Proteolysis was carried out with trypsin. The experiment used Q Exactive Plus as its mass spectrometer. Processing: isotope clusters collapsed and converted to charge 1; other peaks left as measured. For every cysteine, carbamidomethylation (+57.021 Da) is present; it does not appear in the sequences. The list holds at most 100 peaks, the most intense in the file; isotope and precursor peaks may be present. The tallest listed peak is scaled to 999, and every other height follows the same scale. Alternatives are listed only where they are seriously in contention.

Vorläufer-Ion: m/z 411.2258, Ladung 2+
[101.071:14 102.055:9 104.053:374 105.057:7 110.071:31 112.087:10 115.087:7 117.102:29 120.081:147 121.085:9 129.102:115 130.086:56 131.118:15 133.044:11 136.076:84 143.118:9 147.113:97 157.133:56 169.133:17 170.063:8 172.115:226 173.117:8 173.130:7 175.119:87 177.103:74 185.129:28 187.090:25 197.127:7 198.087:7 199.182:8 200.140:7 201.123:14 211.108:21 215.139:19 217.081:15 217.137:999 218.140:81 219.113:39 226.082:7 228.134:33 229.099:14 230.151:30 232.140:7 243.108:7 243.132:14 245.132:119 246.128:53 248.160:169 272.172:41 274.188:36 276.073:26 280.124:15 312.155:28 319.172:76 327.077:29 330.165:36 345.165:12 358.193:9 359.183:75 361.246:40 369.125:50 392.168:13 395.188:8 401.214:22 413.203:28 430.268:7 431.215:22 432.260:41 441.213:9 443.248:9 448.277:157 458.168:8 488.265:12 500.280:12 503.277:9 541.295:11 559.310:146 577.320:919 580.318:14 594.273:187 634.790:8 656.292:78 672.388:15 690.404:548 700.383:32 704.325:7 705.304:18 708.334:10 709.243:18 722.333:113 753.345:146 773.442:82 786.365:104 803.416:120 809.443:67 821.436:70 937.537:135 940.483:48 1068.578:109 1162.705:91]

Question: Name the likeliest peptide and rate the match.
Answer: MIESLTK - secure, 99%

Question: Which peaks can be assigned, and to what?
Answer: 102.055 imm E, 104.053 imm M, 105.057 imm M isotope, 129.102 y1-H2O, 130.086 y1-NH3, 147.113 y1, 173.130 internal-SL-CO, 197.127 internal-LT-H2O, 201.123 internal-SL, 215.139 internal-LT, 217.081 internal-ES, 217.137 a2, 218.140 a2 isotope, 230.151 y2-H2O, 243.132 internal-IE, 245.132 b2, 248.160 y2, 312.155 internal-IES-H2O, 330.165 internal-IES, 361.246 y3, 430.268 y4-H2O, 431.215 internal-ESLT, 443.248 internal-IESL, 448.277 y4, 559.310 y5-H2O, 577.320 y5, 672.388 y6-H2O, 690.404 y6

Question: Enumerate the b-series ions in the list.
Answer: b2.

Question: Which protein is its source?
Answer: RuvB-like 2 (RUVBL2, Q9Y230), residues 178 to 184.

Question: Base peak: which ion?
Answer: The ion observed at m/z 217.137 is a2. It represents the first 2 residues (MI), charge 1+, minus CO.